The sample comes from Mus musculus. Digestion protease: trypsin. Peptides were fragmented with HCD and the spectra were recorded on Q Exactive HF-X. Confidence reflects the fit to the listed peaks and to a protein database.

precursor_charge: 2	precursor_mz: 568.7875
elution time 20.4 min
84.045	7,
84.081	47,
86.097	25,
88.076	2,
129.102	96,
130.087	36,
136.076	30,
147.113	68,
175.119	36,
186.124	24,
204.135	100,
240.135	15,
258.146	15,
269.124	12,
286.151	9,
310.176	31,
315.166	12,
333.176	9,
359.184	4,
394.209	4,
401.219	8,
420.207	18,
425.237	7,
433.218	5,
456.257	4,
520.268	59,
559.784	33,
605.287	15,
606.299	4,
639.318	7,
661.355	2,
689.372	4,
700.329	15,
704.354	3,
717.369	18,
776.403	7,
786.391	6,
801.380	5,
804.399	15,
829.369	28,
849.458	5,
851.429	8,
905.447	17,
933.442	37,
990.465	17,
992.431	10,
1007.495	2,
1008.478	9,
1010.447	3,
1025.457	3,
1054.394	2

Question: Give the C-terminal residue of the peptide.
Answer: K, that is, lysine.

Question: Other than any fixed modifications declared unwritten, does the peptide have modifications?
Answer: Modifications to report: none.

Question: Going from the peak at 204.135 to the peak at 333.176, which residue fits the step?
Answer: The gap comes to 129.041. The residue that fits is glutamate (E), residue mass 129.043.

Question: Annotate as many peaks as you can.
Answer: E-H2O immonium 84.045, K-NH3 immonium 84.081, y1-H2O 129.102, y1-NH3 130.087, y1 147.113, y2-H2O 186.124, y2 204.135, b2-NH3 269.124, b2 286.151, y3-H2O 315.166, y3 333.176, b6++ 359.184, y4 420.207, b3 433.218, parent-H2O++ 559.784, y6 605.287, a6 689.372, b6-NH3 700.329, y7 704.354, b6 717.369, a7 776.403, b7-H2O 786.391, b7 804.399, y8 851.429, a8 905.447, b8 933.442, b9 990.465

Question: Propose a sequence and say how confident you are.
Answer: ERFVGQSEGK (prob. 99%)

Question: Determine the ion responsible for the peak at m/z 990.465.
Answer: The annotation at m/z 990.465 is b9, which stands for the first 9 residues (ERFVGQSEG), charge 1+.